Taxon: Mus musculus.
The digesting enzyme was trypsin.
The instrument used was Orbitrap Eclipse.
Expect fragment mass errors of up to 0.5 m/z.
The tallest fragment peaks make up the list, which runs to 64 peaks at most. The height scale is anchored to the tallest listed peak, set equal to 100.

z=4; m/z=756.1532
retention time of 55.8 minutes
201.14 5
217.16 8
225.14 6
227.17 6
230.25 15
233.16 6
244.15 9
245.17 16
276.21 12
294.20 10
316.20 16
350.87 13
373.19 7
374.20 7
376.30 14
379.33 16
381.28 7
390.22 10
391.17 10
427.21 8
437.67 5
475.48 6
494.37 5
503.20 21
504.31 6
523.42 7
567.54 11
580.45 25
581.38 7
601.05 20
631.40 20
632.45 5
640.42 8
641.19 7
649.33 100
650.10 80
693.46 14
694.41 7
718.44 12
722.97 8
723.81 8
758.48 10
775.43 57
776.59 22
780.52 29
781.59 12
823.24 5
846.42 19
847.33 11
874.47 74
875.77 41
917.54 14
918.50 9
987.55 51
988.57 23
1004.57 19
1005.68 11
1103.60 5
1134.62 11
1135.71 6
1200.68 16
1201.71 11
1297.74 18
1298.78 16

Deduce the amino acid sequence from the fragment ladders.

The 4+ precursor at m/z 756.1532 corresponds to a neutral mass of 3020.584 Da.

y ladder from the C-terminus, baseline water + proton = 19.018:
y1 376.30: +357.28 = K(+229.16)
y2 523.42: +147.12 = F
y3 580.45: +57.03 = G
y4 693.46: +113.01 = L/I
y5 780.52: +87.06 = S
y6 917.54: +137.02 = H
y7 1004.57: +87.03 = S
y8 1103.60: +99.03 = V
y9 1200.68: +97.08 = P
y10 1297.74: +97.06 = P
Between the last y ion and the whole peptide (MH+): 1723.85 = a gap, not read here

b-ion series, N-terminus onward, starting at 1.007 (a proton):
b1 390.22: +389.21 = C(+57.02) with the terminal +229.16
b2 503.20: +112.98 = L/I
b3 631.40: +128.20 = Q
b4 718.44: +87.04 = S
b5 775.43: +56.99 = G
b6 874.47: +99.04 = V
b7 987.55: +113.08 = L/I
b8 1134.62: +147.07 = F

Across the two ladders, b 1134.62 to the complement of y 1297.74: 590.24 = a gap, not read here

Sequence with mass gaps: [TMT6plex]-C[Carbamidomethyl]LQSGVLF[gap 590.24]PPVSHSLGFK[TMT6plex]. Each L may be isoleucine.

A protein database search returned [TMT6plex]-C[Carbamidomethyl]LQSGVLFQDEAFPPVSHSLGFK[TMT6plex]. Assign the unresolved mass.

The gap of 590.24 is QDEAF, calculated 590.234.
Total: 3020.584 Da calculated, 3020.584 Da from the precursor.

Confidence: high
Peak labels:
376.30	y1
523.42	y2
580.45	y3
693.46	y4
780.52	y5
917.54	y6
1004.57	y7
1103.60	y8
1200.68	y9
601.05	y9++
1297.74	y10
649.33	y10++
722.97	y11++
823.24	y13++
390.22	b1
503.20	b2
631.40	b3
316.20	b3++
718.44	b4
775.43	b5
874.47	b6
987.55	b7
1134.62	b8
758.48	y12++ or b5-NH3
504.31	b2 13C
581.38	y3 13C
632.45	b3 13C
694.41	y4 13C
776.59	b5 13C
781.59	y5 13C
918.50	y6 13C
988.57	b7 13C
1005.68	y7 13C
1135.71	b8 13C
1201.71	y9 13C
1298.78	y10 13C